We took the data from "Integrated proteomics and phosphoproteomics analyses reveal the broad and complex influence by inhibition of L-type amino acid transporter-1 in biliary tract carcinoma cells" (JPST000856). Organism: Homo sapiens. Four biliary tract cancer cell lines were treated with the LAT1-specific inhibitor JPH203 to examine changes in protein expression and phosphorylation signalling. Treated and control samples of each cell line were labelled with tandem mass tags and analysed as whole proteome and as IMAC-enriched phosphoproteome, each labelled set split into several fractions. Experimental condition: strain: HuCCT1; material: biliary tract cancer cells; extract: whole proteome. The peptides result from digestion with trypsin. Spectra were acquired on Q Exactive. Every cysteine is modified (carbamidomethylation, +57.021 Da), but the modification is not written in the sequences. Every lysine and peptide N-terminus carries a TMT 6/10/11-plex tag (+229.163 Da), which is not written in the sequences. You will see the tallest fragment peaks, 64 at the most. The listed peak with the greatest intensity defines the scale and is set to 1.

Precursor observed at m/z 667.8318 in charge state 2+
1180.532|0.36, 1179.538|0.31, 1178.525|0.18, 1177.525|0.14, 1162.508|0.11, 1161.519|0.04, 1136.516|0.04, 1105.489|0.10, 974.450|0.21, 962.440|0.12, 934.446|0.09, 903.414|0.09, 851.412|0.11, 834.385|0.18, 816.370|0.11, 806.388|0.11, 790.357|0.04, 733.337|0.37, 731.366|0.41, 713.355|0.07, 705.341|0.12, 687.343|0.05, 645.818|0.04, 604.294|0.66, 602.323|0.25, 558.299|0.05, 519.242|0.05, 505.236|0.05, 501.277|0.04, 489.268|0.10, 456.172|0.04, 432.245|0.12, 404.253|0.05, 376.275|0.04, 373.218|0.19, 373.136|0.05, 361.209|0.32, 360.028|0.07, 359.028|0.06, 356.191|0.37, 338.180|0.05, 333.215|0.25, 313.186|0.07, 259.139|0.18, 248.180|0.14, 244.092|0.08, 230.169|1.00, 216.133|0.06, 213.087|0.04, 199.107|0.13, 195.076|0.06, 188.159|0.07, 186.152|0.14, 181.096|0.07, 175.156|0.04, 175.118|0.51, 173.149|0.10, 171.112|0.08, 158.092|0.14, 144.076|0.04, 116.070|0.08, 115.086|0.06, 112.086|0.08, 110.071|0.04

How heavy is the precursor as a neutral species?
M = (m/z − 1.00728) × 2 = 1333.649 Da.

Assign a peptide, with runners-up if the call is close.
MAGDETQPTR
Match confidence: 99%

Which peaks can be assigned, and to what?
112.086 is imm. R-NH3; 158.092 is y1-NH3; 171.112 is int. PT-CO; 175.118 is y1; 181.096 is int. PT-H2O; 199.107 is int. PT; 230.169 is cleaved tag; 244.092 is int. AGD; 259.139 is y2-NH3; 333.215 is a1; 356.191 is y3-NH3; 361.209 is b1; 373.136 is int. AGDE; 373.218 is y3; 404.253 is a2; 432.245 is b2; 489.268 is b3; 501.277 is y4; 602.323 is y5; 604.294 is b4; 705.341 is a5; 713.355 is y6-H2O; 731.366 is y6; 733.337 is b5; 806.388 is a6; 816.370 is b6-H2O; 834.385 is b6; 903.414 is y8; 934.446 is a7; 962.440 is b7; 974.450 is y9

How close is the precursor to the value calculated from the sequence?
Error -0.6 ppm vs. calculated m/z 667.8322.